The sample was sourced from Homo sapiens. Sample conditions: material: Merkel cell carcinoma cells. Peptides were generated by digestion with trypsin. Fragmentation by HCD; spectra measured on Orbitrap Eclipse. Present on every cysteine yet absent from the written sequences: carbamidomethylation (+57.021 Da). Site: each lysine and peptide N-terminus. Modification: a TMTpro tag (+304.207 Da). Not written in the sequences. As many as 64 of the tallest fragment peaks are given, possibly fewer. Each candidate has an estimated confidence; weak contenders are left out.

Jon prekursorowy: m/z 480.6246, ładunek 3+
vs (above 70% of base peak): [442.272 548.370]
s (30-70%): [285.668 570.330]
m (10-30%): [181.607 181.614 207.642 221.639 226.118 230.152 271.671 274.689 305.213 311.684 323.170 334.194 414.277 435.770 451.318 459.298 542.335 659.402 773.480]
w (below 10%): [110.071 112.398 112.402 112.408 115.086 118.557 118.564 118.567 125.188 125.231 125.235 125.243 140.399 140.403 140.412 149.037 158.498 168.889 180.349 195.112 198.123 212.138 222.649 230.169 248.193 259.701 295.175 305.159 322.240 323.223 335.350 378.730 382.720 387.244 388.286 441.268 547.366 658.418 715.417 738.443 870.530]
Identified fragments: 548.370 is y2, 442.272 is b1, 570.330 is b2, 285.668 is b2^2+, 435.770 is y5^2+, 414.277 is a1, 451.318 is y1, 305.213 is intact tag, 226.118 is internal-QP, 323.170 is internal-QPP, 542.335 is a2, 659.402 is y3-NH3, 334.194 is b3^2+, 221.639 is b1^2+, 773.480 is y4, 274.689 is y2^2+, 195.112 is internal-PP, 870.530 is y5, 198.123 is internal-QP-CO, 382.720 is b4^2+, 378.730 is y4-NH3^2+, 658.418 is y3-H2O, 110.071 is imm(H), 387.244 is y4^2+
Top hit: HQPPQPK
Reliability: 0.99
Other possibilities: none
Theoretical neutral mass: 1438.8542 Da; Mass error: -1.5 ppm; Measured neutral mass: 1438.852 Da